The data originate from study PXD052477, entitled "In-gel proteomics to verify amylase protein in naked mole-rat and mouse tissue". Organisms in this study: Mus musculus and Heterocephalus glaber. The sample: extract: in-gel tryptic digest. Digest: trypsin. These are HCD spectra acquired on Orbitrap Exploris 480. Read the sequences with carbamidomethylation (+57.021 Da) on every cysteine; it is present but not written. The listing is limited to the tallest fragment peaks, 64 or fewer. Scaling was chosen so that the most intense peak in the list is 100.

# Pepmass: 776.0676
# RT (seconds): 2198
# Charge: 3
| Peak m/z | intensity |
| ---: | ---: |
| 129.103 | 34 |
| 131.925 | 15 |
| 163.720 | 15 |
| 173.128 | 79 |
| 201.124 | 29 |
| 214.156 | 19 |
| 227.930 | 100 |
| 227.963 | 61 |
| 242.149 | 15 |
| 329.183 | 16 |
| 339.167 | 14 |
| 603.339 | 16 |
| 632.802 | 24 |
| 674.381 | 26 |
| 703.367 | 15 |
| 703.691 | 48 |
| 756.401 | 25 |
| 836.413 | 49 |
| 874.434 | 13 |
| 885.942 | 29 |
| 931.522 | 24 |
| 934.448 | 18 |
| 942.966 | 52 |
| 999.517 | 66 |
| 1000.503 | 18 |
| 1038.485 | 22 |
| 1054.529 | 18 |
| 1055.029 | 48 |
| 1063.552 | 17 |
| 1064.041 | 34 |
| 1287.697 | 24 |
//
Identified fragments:
603.34,y5
674.38,y6 +A
931.52,y8 +EK
1287.70,y11 +EQV
756.40,y13²⁺ +SH
836.41,y14²⁺ +C
885.94,y15²⁺ +V
942.97,y16²⁺ +N
999.52,y17²⁺ +L
1063.55,y18²⁺ +Q
201.12,b2 +TV
329.18,b3 +Q
934.45,y16-NH3²⁺
1054.53,y18-H2O²⁺
1055.03,y18-NH3²⁺
173.13,a2
214.16,int QL-CO
242.15,int QL
What it could be:
  TVQLNVCSHEQVEKAVETVR 0.99
Error: +2.7 ppm; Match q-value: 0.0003; Species: Heterocephalus glaber